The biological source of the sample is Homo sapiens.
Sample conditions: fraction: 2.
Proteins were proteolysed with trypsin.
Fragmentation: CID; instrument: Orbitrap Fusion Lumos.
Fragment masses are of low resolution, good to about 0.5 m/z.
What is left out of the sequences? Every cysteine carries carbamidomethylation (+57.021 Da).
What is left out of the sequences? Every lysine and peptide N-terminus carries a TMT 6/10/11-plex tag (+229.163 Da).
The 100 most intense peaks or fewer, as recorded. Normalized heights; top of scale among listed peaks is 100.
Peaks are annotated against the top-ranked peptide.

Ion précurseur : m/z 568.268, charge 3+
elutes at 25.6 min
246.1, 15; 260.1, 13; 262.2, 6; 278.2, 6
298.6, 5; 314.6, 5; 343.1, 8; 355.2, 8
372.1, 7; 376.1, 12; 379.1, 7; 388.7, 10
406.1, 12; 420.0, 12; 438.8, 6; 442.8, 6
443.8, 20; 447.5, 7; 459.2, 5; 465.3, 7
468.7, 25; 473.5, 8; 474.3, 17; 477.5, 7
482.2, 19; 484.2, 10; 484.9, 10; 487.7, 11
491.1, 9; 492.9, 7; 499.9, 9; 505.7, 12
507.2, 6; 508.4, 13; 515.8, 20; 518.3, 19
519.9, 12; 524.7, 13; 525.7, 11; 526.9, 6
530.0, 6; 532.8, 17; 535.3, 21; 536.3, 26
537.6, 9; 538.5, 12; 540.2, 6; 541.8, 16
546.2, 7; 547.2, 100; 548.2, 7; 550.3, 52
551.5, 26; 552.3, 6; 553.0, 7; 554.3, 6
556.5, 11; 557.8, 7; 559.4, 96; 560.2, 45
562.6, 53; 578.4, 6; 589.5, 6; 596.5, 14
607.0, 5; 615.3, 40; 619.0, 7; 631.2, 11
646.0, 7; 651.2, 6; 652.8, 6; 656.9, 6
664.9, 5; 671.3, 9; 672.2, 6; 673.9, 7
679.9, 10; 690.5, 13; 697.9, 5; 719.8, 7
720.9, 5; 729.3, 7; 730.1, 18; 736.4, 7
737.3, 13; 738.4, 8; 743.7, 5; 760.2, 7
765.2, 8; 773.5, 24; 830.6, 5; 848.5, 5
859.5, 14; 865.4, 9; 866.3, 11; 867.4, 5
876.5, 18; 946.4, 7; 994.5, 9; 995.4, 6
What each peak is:
* 246.1 = y(2) +AR
* 474.3 = y(4) +VE
* 736.4 = y(6) +M(+15.99)D
* 865.4 = y(7) +E
* 994.5 = y(8) +E
* 554.3 = y(9) 2+ +L
* 679.9 = y(11) 2+ +NH
* 459.2 = b(2) +DN
* 355.2 = b(4) 2+ +HL
* 484.2 = b(6) 2+ +EE
* 557.8 = b(7) 2+ +M(+15.99)
* 615.3 = b(8) 2+ +D
* 664.9 = b(9) 2+ +V
* 562.6 = precursor-H2O 3+
* 995.4 = y(8) 13C
Potential peptides:
1. DNHLEEM(+15.99)DVEAR (0.99)
Modified residues: oxidation on M7
Chemical formula: C66[13C]4H112N19[15N]O27S
Monoisotopic mass: 1701.7831 Da
Matched intensity: 16%
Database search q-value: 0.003
Taxon: Homo sapiens
Observed mass: 1701.782 Da
Residues the ladder does not order: A11-R12